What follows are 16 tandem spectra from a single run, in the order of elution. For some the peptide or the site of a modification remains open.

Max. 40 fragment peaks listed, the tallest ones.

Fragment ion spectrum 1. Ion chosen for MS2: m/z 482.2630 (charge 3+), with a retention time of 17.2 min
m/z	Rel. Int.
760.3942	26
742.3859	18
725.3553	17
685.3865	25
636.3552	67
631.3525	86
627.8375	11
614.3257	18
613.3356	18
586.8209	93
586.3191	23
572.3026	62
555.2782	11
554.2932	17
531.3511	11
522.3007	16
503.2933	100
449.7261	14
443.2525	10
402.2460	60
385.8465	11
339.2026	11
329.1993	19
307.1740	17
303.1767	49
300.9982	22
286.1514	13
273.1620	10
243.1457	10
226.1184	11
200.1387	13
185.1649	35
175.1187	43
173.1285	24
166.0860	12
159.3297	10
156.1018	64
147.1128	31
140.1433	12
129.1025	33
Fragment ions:
| m/z | ion |
|---|---|
| 175.1187 | y1 |
| 303.1767 | y2 |
| 402.2460 | y3 |
| 503.2933 | y4 |
| 631.3525 | y5 |
| 760.3942 | y6 |
| 243.1457 | b2 |
| 572.3026 | b4 |
| 685.3865 | b5 |
| 286.1514 | y2-NH3 |
| 613.3356 | y5-H2O |
| 614.3257 | y5-NH3 |
| 307.1740 | y5-H2O²⁺ |
| 742.3859 | y6-H2O |
| 226.1184 | b2-NH3 |
| 554.2932 | b4-H2O |
| 555.2782 | b4-NH3 |
| 443.2525 | int K(lac)EL |
Best candidate: NKK(lac)ELEQTVQR
Confidence: very likely
Other contenders: nothing close
Formula: C60H105N19O22 | Calculated monoisotopic mass: 1443.7682 Da

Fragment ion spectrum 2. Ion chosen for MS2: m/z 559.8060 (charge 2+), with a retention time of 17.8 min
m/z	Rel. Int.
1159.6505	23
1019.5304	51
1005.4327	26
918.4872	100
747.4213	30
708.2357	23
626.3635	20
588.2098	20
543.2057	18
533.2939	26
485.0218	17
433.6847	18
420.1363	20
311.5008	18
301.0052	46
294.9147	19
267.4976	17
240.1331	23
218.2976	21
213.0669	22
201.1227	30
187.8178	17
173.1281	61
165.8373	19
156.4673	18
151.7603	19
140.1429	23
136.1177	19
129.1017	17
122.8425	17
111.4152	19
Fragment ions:
| m/z | ion |
|---|---|
| 533.2939 | y4 |
| 747.4213 | y6 |
| 918.4872 | y8 |
| 1019.5304 | y9 |
| 201.1227 | b2 |
| 129.1017 | y1-H2O |
| 240.1331 | b3-H2O |
| 173.1281 | a2 |
Best candidate: VTGNTLK(lac)EGK
Confidence: long shot
Other contenders: nothing close

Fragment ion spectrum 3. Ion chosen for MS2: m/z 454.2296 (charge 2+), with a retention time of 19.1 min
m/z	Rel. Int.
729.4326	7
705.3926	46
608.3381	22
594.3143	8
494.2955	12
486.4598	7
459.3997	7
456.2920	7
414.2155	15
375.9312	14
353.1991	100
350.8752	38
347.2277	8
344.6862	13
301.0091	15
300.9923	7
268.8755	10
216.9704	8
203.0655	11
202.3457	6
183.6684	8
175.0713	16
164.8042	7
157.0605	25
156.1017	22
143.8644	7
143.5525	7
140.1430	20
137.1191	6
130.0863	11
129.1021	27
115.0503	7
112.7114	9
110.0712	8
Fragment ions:
| m/z | ion |
|---|---|
| 347.2277 | y2 |
| 494.2955 | y3 |
| 608.3381 | y4 |
| 705.3926 | y5 |
| 353.1991 | y5²⁺ |
| 203.0655 | b2 |
| 129.1021 | y1-H2O |
| 130.0863 | y1-NH3 |
| 344.6862 | y5-NH3²⁺ |
| 175.0713 | a2 |
Best candidate: SDPNFK(lac)K
Confidence: very likely
Other contenders: nothing close
Formula: C40H62N10O14 | Calculated monoisotopic mass: 906.4447 Da

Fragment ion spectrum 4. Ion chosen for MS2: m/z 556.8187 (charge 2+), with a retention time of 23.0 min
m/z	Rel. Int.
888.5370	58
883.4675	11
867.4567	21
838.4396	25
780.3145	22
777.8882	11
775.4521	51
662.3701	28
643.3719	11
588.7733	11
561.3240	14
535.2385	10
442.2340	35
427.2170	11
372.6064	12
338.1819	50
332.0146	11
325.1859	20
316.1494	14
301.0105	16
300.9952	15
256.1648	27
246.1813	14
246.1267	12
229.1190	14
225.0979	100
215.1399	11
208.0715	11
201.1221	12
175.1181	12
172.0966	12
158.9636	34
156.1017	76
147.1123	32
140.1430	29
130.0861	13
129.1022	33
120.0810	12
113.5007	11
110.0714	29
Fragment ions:
| m/z | ion |
|---|---|
| 147.1123 | y1 |
| 246.1813 | y2 |
| 561.3240 | y4 |
| 662.3701 | y5 |
| 775.4521 | y6 |
| 888.5370 | y7 |
| 225.0979 | b2 |
| 338.1819 | b3 |
| 867.4567 | b7 |
| 129.1022 | y1-H2O |
| 130.0861 | y1-NH3 |
| 215.1399 | int LT |
| 316.1494 | int K(lac)D |
| 110.0714 | immonium H |
Best candidate: SHLLTK(lac)DVK
Confidence: very likely
Other contenders: nothing close
Formula: C49H85N13O16 | Calculated monoisotopic mass: 1111.6237 Da

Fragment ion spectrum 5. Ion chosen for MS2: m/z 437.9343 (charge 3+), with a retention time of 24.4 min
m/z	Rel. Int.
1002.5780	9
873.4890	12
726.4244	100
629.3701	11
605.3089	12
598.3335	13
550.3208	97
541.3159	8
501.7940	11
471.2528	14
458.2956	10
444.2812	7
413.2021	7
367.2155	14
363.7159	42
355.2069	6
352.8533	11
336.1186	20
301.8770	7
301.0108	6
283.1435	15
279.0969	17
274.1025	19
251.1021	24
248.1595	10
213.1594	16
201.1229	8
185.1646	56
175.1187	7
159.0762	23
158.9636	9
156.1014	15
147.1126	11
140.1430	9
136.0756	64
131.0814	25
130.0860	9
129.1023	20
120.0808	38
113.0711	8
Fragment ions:
| m/z | ion |
|---|---|
| 147.1126 | y1 |
| 248.1595 | y2 |
| 458.2956 | y4 |
| 444.2812 | y7²⁺ |
| 1002.5780 | y8 |
| 501.7940 | y8²⁺ |
| 550.3208 | y9²⁺ |
| 367.2155 | y9³⁺ |
| 213.1594 | b2 |
| 129.1023 | y1-H2O |
| 130.0860 | y1-NH3 |
| 541.3159 | y9-H2O²⁺ |
| 185.1646 | a2 |
| 413.2021 | int PDK(lac) |
Best candidate: VIPDK(lac)TKPITK
Confidence: toss-up
Other contenders: VIPDKTK(lac)PITK (toss-up)

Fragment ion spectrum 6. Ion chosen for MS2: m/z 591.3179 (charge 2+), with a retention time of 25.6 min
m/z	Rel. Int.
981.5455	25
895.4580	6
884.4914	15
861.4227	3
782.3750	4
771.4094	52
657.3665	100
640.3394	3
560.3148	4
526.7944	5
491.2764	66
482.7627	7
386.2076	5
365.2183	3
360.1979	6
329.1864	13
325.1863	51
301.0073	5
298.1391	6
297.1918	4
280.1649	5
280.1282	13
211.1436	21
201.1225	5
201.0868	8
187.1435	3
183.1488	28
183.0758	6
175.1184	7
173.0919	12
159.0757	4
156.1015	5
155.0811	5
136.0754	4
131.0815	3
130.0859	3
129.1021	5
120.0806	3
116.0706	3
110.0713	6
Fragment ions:
| m/z | ion |
|---|---|
| 175.1184 | y1 |
| 360.1979 | y3 |
| 560.3148 | y4 |
| 657.3665 | y5 |
| 329.1864 | y5²⁺ |
| 771.4094 | y6 |
| 386.2076 | y6²⁺ |
| 884.4914 | y7 |
| 981.5455 | y8 |
| 491.2764 | y8²⁺ |
| 526.7944 | y9²⁺ |
| 201.0868 | b2 |
| 298.1391 | b3 |
| 640.3394 | y5-NH3 |
| 482.7627 | y8-NH3²⁺ |
| 183.0758 | b2-H2O |
| 280.1282 | b3-H2O |
| 173.0919 | a2 |
| 183.1488 | int PL-CO |
| 211.1436 | int PL |
| 325.1863 | int PLN |
Best candidate: EAPLNPK(lac)ANR
Confidence: very likely
Other contenders: nothing close
Formula: C50H84N16O17 | Calculated monoisotopic mass: 1180.6200 Da

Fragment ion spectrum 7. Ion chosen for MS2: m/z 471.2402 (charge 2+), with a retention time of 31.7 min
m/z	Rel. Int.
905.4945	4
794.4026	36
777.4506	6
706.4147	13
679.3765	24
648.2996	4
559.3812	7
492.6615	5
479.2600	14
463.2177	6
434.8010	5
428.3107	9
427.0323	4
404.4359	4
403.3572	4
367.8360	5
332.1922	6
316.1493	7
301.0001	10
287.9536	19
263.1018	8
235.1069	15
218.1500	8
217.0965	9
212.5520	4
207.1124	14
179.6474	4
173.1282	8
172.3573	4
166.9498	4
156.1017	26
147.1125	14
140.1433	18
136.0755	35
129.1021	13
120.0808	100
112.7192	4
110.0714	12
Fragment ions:
| m/z | ion |
|---|---|
| 147.1125 | y1 |
| 218.1500 | y2 |
| 332.1922 | y3 |
| 479.2600 | y4 |
| 679.3765 | y5 |
| 794.4026 | y6 |
| 263.1018 | b2 |
| 463.2177 | b3 |
| 129.1021 | y1-H2O |
| 235.1069 | a2 |
| 316.1493 | int DK(lac) |
| 120.0808 | immonium F |
Best candidate: FDK(lac)FNAK
Confidence: very likely
Other contenders: nothing close
Formula: C44H64N10O13 | Calculated monoisotopic mass: 940.4654 Da

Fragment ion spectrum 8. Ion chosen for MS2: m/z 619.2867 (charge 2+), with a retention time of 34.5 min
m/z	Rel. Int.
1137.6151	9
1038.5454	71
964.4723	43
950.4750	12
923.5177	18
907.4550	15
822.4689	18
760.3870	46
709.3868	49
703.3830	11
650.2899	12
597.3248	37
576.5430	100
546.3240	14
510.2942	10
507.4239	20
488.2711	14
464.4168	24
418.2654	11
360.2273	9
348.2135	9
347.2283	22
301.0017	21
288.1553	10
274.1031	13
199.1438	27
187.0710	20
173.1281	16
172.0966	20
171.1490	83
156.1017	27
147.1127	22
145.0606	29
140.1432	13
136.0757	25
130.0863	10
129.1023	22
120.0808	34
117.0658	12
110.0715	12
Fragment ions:
| m/z | ion |
|---|---|
| 147.1127 | y1 |
| 347.2283 | y2 |
| 510.2942 | y3 |
| 597.3248 | y4 |
| 760.3870 | y5 |
| 907.4550 | y6 |
| 964.4723 | y7 |
| 145.0606 | b2 |
| 274.1031 | b3 |
| 129.1023 | y1-H2O |
| 130.0863 | y1-NH3 |
| 117.0658 | a2 |
| 120.0808 | immonium F |
| 136.0757 | immonium Y |
Best candidate: SGEGFYSYK(lac)K
Confidence: very likely
Other contenders: nothing close
Formula: C57H80N12O19 | Calculated monoisotopic mass: 1236.5663 Da

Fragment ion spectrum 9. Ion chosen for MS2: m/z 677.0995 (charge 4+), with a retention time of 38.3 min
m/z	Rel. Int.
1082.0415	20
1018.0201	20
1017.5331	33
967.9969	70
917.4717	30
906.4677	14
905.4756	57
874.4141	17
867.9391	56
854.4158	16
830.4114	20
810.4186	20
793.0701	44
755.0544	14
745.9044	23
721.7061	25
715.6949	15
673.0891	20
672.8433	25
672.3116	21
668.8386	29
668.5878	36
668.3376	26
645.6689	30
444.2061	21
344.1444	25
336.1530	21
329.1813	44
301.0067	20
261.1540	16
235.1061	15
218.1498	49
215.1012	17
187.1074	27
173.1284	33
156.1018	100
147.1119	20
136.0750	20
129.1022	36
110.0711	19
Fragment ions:
| m/z | ion |
|---|---|
| 147.1119 | y1 |
| 261.1540 | y2 |
| 745.9044 | y13²⁺ |
| 810.4186 | y14²⁺ |
| 867.9391 | y15²⁺ |
| 917.4717 | y16²⁺ |
| 967.9969 | y17²⁺ |
| 645.6689 | y17³⁺ |
| 1017.5331 | y18²⁺ |
| 1082.0415 | y19²⁺ |
| 721.7061 | y19³⁺ |
| 793.0701 | y21³⁺ |
| 329.1813 | b2 |
| 444.2061 | b3 |
| 672.3116 | b5 |
| 129.1022 | y1-H2O |
| 854.4158 | b7-H2O |
| 173.1284 | a1 |
| 672.8433 | parent-NH3⁴⁺ |
| 187.1074 | int DV-CO |
| 215.1012 | int DV |
| 344.1444 | int DVE |
| 110.0711 | immonium H |
| 673.0891 | parent-NH3⁴⁺ M+1 |
Best candidate: K(lac)QDVEVTVDEHPRPQTTLEGLNK
Confidence: very likely
Other contenders: nothing close
Formula: C115H189N33O42 | Calculated monoisotopic mass: 2704.3668 Da

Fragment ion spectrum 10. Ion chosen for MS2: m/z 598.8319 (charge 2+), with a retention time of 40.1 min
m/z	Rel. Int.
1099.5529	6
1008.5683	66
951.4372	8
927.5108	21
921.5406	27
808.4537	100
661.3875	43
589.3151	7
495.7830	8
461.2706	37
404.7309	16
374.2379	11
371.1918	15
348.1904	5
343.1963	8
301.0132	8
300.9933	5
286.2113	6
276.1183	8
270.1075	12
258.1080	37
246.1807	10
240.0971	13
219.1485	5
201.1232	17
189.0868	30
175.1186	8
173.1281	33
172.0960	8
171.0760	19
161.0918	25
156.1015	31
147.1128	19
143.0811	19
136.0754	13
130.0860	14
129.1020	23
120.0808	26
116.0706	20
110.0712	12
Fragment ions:
| m/z | ion |
|---|---|
| 147.1128 | y1 |
| 374.2379 | y4 |
| 461.2706 | y5 |
| 661.3875 | y6 |
| 808.4537 | y7 |
| 404.7309 | y7²⁺ |
| 921.5406 | y8 |
| 1008.5683 | y9 |
| 189.0868 | b2 |
| 276.1183 | b3 |
| 129.1020 | y1-H2O |
| 130.0860 | y1-NH3 |
| 495.7830 | y9-H2O²⁺ |
| 171.0760 | b2-H2O |
| 258.1080 | b3-H2O |
| 371.1918 | b4-H2O |
| 161.0918 | a2 |
| 173.1281 | int SL-CO |
| 201.1232 | int SL |
| 348.1904 | int FK(lac) |
| 120.0808 | immonium F |
Best candidate: STSLFK(lac)SGGLK
Confidence: very likely
Other contenders: nothing close
Formula: C53H89N13O18 | Calculated monoisotopic mass: 1195.6449 Da

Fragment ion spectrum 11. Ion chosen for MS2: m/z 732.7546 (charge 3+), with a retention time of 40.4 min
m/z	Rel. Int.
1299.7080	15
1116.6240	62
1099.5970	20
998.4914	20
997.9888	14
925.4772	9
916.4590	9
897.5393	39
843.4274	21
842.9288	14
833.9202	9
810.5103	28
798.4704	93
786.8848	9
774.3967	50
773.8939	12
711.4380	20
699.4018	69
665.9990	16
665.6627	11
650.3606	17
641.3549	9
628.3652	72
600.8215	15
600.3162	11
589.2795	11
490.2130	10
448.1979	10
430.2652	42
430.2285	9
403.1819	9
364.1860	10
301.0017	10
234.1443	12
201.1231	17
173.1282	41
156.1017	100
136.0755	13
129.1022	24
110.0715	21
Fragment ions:
| m/z | ion |
|---|---|
| 234.1443 | y2 |
| 430.2652 | y4 |
| 628.3652 | y6 |
| 699.4018 | y7 |
| 798.4704 | y8 |
| 711.4380 | b7 |
| 810.5103 | b8 |
| 897.5393 | b9 |
| 1099.5970 | b11 |
| 1299.7080 | b12 |
| 650.3606 | b12²⁺ |
| 129.1022 | y1-H2O |
| 641.3549 | b12-H2O²⁺ |
| 403.1819 | int SDK(lac) |
| 490.2130 | int SSDK(lac) |
Best candidate: TSVKPVVVSSDK(lac)VVAPTPVSK
Confidence: very likely
Other contenders: nothing close
Formula: C98H170N24O32 | Calculated monoisotopic mass: 2195.2413 Da

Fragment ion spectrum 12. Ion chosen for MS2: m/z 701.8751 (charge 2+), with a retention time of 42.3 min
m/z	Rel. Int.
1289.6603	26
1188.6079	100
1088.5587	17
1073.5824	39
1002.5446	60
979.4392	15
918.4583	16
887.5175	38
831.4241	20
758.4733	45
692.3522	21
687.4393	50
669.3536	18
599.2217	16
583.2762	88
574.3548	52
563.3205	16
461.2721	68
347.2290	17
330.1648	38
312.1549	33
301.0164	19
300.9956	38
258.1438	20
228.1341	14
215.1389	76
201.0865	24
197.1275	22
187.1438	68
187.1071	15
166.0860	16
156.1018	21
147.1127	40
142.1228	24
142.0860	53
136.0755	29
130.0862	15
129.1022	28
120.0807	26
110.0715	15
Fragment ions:
| m/z | ion |
|---|---|
| 147.1127 | y1 |
| 347.2290 | y2 |
| 461.2721 | y3 |
| 574.3548 | y4 |
| 687.4393 | y5 |
| 758.4733 | y6 |
| 887.5175 | y7 |
| 1002.5446 | y8 |
| 1073.5824 | y9 |
| 1188.6079 | y10 |
| 1289.6603 | y11 |
| 215.1389 | b2 |
| 330.1648 | b3 |
| 129.1022 | y1-H2O |
| 130.0862 | y1-NH3 |
| 197.1275 | b2-H2O |
| 312.1549 | b3-H2O |
| 187.1438 | a2 |
| 201.0865 | int EA |
| 228.1341 | int LN |
Best candidate: LTDADEALLNK(lac)K
Confidence: very likely
Other contenders: nothing close
Formula: C60H103N15O23 | Calculated monoisotopic mass: 1401.7351 Da

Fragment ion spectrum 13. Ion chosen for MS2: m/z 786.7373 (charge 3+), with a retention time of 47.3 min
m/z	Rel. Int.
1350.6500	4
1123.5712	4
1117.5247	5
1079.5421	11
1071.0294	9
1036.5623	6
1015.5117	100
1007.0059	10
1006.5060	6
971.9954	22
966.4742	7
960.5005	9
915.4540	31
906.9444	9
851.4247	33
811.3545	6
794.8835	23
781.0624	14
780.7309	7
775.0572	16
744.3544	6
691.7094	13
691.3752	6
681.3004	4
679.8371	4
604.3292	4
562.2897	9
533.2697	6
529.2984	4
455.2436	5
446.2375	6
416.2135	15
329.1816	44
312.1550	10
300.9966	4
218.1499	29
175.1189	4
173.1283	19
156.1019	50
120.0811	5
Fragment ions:
| m/z | ion |
|---|---|
| 604.3292 | y5 |
| 960.5005 | y8 |
| 1350.6500 | y11 |
| 1079.5421 | y18²⁺ |
| 455.2436 | b7²⁺ |
| 1123.5712 | b9 |
| 562.2897 | b9²⁺ |
| 1071.0294 | y18-NH3²⁺ |
| 446.2375 | b7-H2O²⁺ |
| 173.1283 | a1 |
| 780.7309 | parent-H2O³⁺ |
| 781.0624 | parent-NH3³⁺ |
| 120.0811 | immonium F |
Best candidate: K(lac)KHQESVVDFQDQIDQLTK
Confidence: long shot
Other contenders: nothing close

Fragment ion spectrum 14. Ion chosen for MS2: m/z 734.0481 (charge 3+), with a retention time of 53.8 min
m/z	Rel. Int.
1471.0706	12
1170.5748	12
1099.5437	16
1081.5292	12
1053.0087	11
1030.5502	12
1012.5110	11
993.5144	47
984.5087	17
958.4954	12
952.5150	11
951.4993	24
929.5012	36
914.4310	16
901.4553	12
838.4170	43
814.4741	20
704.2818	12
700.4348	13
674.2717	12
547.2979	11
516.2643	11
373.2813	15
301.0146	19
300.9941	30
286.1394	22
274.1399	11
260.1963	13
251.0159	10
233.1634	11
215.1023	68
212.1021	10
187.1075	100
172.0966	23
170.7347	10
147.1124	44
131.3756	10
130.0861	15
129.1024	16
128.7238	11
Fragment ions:
| m/z | ion |
|---|---|
| 147.1124 | y1 |
| 260.1963 | y2 |
| 373.2813 | y3 |
| 700.4348 | y6 |
| 814.4741 | y7 |
| 929.5012 | y8 |
| 1030.5502 | y9 |
| 993.5144 | y17²⁺ |
| 215.1023 | b2 |
| 1012.5110 | b8 |
| 1099.5437 | b9 |
| 1170.5748 | b10 |
| 914.4310 | b16²⁺ |
| 129.1024 | y1-H2O |
| 130.0861 | y1-NH3 |
| 984.5087 | y17-H2O²⁺ |
| 1081.5292 | b9-H2O |
| 187.1075 | a2 |
Best candidate: DVVIFHK(cm)DSATDNNNVLIK
Confidence: likely
Other contenders: nothing close

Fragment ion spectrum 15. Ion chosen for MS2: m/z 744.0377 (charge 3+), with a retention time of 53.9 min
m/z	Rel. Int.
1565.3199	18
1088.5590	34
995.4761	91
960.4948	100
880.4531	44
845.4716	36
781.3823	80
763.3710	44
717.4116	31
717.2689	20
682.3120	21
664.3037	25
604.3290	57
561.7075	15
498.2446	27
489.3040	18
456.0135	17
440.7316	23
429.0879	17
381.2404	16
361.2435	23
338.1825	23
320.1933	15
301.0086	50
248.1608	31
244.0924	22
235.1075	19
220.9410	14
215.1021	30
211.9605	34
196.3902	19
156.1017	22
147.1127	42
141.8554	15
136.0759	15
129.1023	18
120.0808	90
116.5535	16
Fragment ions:
| m/z | ion |
|---|---|
| 147.1127 | y1 |
| 248.1608 | y2 |
| 361.2435 | y3 |
| 489.3040 | y4 |
| 604.3290 | y5 |
| 717.4116 | y6 |
| 845.4716 | y7 |
| 960.4948 | y8 |
| 1088.5590 | y9 |
| 338.1825 | b2 |
| 682.3120 | b5 |
| 781.3823 | b6 |
| 880.4531 | b7 |
| 440.7316 | b7²⁺ |
| 995.4761 | b8 |
| 498.2446 | b8²⁺ |
| 129.1023 | y1-H2O |
| 664.3037 | b5-H2O |
| 763.3710 | b6-H2O |
| 215.1021 | int VD |
| 244.0924 | int QD |
| 120.0808 | immonium F |
Best candidate: K(lac)HQESVVDFQDQIDQLTK
Confidence: very likely
Other contenders: nothing close
Formula: C96H152N26O35 | Calculated monoisotopic mass: 2229.0913 Da

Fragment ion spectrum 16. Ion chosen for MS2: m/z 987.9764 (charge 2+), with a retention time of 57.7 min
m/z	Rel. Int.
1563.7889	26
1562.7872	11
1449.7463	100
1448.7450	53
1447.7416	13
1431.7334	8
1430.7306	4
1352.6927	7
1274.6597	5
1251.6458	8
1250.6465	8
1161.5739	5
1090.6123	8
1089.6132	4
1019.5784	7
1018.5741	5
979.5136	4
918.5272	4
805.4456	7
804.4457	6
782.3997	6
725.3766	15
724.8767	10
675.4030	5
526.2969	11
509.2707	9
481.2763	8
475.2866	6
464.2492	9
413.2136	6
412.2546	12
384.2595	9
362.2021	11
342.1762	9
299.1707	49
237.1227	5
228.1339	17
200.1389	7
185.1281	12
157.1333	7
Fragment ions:
| m/z | ion |
|---|---|
| 1161.5739 | y9 |
| 1274.6597 | y10 |
Best candidate: DVEDLELNLQKSEQDK(lac)
Confidence: long shot
Other contenders: nothing close

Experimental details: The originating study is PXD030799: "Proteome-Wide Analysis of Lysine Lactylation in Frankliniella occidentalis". Taxonomy: Frankliniella sp. BIOUG14947-G11. Survey of lysine lactylation across the proteome of the western flower thrips, a vector of plant viruses. Whole thrips proteins were digested and lactylated peptides were enriched with an anti-lactyllysine antibody; there are no experimental groups. Sample conditions: material: whole insect; extract: anti-lactyllysine immunoaffinity enrichment. Proteins were cut into peptides with trypsin. Instrument: Q Exactive HF; fragmentation: HCD.